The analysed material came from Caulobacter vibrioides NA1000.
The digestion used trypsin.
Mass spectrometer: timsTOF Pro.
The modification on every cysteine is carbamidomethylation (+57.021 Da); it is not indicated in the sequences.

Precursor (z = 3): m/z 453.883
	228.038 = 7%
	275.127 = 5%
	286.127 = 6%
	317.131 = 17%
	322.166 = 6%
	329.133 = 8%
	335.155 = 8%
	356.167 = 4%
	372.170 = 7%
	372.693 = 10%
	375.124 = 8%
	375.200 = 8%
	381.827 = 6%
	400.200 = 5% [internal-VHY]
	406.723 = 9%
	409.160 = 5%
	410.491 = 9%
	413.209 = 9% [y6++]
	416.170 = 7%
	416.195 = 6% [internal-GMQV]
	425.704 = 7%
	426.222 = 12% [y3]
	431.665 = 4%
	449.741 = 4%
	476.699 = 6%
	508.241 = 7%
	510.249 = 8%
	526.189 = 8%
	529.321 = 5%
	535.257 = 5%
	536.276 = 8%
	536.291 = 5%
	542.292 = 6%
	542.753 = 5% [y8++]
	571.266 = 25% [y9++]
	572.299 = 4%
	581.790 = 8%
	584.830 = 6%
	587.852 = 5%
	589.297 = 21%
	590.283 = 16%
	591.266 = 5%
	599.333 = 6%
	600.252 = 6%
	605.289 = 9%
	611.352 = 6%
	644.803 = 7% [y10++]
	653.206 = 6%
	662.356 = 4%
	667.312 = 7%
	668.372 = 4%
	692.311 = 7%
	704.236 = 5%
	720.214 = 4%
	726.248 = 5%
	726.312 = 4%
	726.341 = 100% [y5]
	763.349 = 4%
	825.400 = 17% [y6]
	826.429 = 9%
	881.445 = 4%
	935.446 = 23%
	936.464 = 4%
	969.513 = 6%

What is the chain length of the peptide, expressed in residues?
Its length is 11 residues.

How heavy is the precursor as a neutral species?
1358.627 Da = 3 × (m/z − 1.00728).

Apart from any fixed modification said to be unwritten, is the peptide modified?
Modifications to report: none.

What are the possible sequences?
AFGMQVHYHNR 99%

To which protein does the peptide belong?
Gluconate 2-dehydrogenase/glyoxylate reductase/hydroxypyruvate reductase (CCNA_03838, A0A0H3CE75), residues 171 to 181.

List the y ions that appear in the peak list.
y3, y5, y6, y8, y9 and y10.

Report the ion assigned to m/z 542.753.
The signal at m/z 542.753 corresponds to y8++, namely the last 8 residues (MQVHYHNR), charge 2+.